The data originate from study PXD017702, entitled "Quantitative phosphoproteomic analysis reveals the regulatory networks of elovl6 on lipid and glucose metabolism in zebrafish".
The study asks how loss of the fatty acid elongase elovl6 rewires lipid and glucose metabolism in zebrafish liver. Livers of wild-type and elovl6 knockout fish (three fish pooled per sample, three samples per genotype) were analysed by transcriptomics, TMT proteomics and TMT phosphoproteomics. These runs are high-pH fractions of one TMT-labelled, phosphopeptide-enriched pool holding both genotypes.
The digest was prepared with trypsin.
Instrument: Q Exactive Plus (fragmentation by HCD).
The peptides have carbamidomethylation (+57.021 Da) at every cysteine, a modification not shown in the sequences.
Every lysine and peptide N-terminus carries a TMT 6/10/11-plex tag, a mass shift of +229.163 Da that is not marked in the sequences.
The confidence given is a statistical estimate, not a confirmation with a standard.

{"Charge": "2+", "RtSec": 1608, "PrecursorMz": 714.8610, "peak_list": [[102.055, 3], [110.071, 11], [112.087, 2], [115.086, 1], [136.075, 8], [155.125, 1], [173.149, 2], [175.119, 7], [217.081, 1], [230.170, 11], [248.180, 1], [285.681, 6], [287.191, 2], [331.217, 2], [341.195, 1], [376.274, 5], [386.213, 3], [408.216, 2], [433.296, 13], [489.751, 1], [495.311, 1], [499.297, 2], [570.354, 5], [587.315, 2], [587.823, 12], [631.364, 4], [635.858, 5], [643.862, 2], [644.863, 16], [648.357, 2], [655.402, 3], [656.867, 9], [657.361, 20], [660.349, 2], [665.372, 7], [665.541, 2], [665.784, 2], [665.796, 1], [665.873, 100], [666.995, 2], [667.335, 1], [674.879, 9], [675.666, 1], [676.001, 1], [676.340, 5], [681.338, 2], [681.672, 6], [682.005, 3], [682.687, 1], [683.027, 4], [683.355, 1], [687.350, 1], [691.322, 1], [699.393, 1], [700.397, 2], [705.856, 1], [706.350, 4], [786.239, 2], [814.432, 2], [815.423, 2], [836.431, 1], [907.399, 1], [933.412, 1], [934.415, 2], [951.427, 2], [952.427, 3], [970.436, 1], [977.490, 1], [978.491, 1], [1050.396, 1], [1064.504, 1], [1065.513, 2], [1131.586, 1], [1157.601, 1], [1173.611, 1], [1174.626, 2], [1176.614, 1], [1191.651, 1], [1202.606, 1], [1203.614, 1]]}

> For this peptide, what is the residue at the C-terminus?
R (arginine).

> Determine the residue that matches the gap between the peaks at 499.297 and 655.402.
The gap comes to 156.105. The residue that fits is arginine (R), residue mass 156.101.

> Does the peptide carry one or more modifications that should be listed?
Yes, this peptide carries phosphorylation on S3.

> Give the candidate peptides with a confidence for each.
TFS(+79.97)ERLPGGR (95%)

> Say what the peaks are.
y1 = 175.119, y4 = 386.213, y5 = 499.297, y6 = 655.402, y8 = 951.427, b1 = 331.217, y8-NH3 = 934.415, b4-H3PO4 = 676.340, parent-H3PO4^2+ = 665.873, parent-H2O^2+ = 705.856, parent-NH3^2+ = 706.350, immonium E = 102.055, immonium R-NH3 = 112.087, whole tag = 230.170

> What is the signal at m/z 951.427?
Ion y8 is the peak at m/z 951.427: the last 8 residues (SERLPGGR), charge 1+.

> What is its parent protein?
E3 ubiquitin-protein ligase ZNRF1 (wu:fb37d03, Q6PFI9), residues 122 to 131.

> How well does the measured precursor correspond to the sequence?
We calculate m/z 714.8635, so the error is -3.5 ppm.

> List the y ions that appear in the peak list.
y1, y4, y5, y6 and y8.